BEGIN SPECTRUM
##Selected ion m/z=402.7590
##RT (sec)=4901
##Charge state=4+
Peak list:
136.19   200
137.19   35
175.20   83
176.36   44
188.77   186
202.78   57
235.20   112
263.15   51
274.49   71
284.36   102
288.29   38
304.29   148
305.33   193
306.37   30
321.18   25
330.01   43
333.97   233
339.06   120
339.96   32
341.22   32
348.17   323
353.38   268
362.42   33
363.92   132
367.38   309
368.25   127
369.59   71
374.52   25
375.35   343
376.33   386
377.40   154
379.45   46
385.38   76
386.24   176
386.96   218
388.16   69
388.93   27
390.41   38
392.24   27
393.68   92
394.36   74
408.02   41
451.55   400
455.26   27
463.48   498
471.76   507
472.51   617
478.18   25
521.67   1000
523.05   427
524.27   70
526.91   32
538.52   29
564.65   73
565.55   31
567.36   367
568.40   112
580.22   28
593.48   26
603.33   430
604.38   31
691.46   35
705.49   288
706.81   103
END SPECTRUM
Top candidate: (tmtpro)-VYVQHLLK(tmtpro) - 0.98
Mods: a TMTpro tag on the N-terminus and a TMTpro tag on K8
Error: +0.8 ppm
Intensity explained: 43%
Bonds covered: 6 of 7
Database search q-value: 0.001
From protein: NADPH--cytochrome P450 reductase (Por, P37040)
Protein's organism: Mus musculus
Residues the ladder does not order: H5-L6
Fragment ions: 521.67 -> y6^2+ | 471.76 -> y5^2+ | 603.33 -> y7^2+ | 523.05 -> b6^2+ | 451.55 -> y1 | 376.33 -> a1 | 567.36 -> b2 | 348.17 -> y6^3+ | 136.19 -> imm. Y | 568.40 -> b2 13C | 284.36 -> b2^2+ | 408.02 -> y4^2+

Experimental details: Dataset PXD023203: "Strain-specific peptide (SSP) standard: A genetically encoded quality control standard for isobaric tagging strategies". Organism of origin: Mus musculus. Sample details: material: liver; mixed channels: liver from 8 mouse strains (129S1/SvImJ, A/J, C57BL/6J, CAST/EiJ, NOD/ShiLtJ, NZO/HlLtJ, PWK/PhJ, WSB/EiJ). The proteins underwent trypsin digestion. These are CID spectra acquired on Orbitrap Eclipse. Expect fragment mass errors of up to 0.5 m/z.